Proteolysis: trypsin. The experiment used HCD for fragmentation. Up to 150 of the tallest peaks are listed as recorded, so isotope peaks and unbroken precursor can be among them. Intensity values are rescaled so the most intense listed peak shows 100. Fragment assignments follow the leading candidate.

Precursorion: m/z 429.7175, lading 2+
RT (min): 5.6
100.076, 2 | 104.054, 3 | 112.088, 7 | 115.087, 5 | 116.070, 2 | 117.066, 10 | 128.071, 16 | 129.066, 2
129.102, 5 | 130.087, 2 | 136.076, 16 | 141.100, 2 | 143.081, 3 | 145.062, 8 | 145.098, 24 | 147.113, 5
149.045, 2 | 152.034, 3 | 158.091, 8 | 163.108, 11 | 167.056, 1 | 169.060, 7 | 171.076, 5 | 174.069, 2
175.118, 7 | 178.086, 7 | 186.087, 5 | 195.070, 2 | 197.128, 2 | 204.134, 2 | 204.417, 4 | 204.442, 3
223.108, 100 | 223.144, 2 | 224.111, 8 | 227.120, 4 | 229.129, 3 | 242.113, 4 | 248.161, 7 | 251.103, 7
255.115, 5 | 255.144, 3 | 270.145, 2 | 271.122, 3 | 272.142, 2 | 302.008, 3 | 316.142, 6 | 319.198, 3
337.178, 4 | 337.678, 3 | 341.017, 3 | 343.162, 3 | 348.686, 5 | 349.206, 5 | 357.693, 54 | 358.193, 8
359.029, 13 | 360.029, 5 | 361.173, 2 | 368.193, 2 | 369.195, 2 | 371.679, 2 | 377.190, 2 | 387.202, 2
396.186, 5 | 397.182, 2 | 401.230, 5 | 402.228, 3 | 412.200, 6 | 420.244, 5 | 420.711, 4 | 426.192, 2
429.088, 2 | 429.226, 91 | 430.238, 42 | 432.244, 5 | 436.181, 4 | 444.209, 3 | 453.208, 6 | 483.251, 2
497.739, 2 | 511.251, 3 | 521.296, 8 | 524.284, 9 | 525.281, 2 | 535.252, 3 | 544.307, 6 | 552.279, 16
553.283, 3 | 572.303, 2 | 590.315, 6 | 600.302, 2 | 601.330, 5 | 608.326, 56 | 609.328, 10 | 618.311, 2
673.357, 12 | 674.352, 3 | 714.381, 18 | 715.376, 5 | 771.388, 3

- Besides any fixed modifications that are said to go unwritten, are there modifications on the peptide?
  Nope.

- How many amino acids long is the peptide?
  8 residues in total.

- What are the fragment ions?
  y1-H2O at 129.102; y1-NH3 at 130.087; Y immonium at 136.076; y1 at 147.113; a2 at 223.108; a2 iso1 at 224.111; y2 at 248.161; b2 at 251.103; y3 at 349.206; int(STAT) at 361.173; y7-H2O 2+ at 377.190; y4 at 420.244; p-H2O 2+ at 420.711; y5 at 521.296; y6-H2O at 590.315; y6 at 608.326; y6 iso1 at 609.328; y7 at 771.388

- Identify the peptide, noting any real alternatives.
  SYSTATTK, 90%